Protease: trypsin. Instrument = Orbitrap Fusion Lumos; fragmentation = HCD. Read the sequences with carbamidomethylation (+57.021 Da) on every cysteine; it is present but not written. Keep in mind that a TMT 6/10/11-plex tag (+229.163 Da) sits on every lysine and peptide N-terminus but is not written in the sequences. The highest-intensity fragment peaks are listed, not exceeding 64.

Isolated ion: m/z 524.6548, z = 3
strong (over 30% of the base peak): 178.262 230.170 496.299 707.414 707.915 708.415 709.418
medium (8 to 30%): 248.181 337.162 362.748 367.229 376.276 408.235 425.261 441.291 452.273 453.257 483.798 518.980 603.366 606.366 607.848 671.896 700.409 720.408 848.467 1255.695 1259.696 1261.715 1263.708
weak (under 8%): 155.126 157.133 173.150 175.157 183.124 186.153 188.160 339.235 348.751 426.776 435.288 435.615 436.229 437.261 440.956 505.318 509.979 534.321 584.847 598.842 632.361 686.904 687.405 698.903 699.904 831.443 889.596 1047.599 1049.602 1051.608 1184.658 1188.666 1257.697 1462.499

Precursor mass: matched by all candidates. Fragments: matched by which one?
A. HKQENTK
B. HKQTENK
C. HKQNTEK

HKQNTEK, listed as C. Count of matched b and y ions: 8 for A, 8 for B and 12 for C.

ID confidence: almost certain, 99%
Peak annotations:
y1+	376.276
y2+	505.318
y3+	606.366
y4+	720.408
y5+	848.467
y6++	603.366
b1+	367.229
b2++	362.748
b3++	426.776
b4++	483.798
b5++	534.321
b6++	598.842
y5-NH3+	831.443
a1+	339.235
parent-NH3+++	518.980
cleaved tag	230.170